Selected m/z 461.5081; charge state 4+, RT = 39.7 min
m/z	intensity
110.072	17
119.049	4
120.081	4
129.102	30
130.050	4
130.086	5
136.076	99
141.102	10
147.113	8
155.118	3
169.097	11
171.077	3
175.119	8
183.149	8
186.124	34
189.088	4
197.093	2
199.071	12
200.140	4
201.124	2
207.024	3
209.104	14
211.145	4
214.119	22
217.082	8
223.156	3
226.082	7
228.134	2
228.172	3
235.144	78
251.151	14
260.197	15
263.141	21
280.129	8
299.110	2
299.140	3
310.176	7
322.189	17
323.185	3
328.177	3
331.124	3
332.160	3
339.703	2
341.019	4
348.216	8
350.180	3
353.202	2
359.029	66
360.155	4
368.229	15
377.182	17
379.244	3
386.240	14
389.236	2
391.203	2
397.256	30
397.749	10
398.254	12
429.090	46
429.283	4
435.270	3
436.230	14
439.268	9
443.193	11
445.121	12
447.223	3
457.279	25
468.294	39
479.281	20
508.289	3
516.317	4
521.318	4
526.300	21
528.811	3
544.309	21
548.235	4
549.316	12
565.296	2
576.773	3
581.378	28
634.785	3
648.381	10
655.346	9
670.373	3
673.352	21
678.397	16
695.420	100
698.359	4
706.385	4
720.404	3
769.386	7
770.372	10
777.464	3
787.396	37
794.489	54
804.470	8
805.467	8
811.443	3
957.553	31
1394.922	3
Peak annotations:
695.420: y6
136.076: Y immonium
235.144: internal VY-28
794.489: y7
468.294: y4
787.396: b8
186.124: internal NV-28
957.553: y8
129.102: y1-18
397.256: y3
581.378: y5
457.279: b5
214.119: internal NV
673.352: b7
544.309: b6
526.300: b6-18
263.141: internal VY
479.281: y8^2+
110.072: H immonium
322.189: internal IAH
377.182: internal NVY
678.397: y6-17
368.229: b4-18
260.197: y2
386.240: b4
436.230: internal NIAH
209.104: internal AH
251.151: internal HL
199.071: internal SE-18
770.372: b8-17
397.749: y7^2+
439.268: b5-18
655.346: b7-18
217.082: internal SE
147.113: y1
348.216: y6^2+
769.386: b8-18
130.086: y1-17
429.283: a5
516.317: a6
200.140: internal NI-28
189.088: internal SE-28
211.145: b2-17
528.811: y9^2+
331.124: internal SEN
228.172: b2
777.464: y7-17
223.156: internal HL-28
328.177: b7-18^2+
379.244: y3-18
435.270: internal IAHL
389.236: y7-17^2+
228.134: internal NI
339.703: y6-17^2+
Call: KVGTASENVYVNIAHLK (confidence 0.99)
PTMs: none | Chemical formula: C82H135N23O25 | Calculated mass: 1841.9999 Da | Intensity explained: 75% | Bonds covered: 14 of 16 | Protein match: Dipeptidyl peptidase 1 (CTSC, P53634) | Position in protein: 141-157 | Observed mass: 1842.003 Da | Stretches of unproven order: K1-V2, G3-T4

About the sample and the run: Sampled organism(s): Homo sapiens. Digestion enzyme: trypsin. Fragmentation mode: HCD.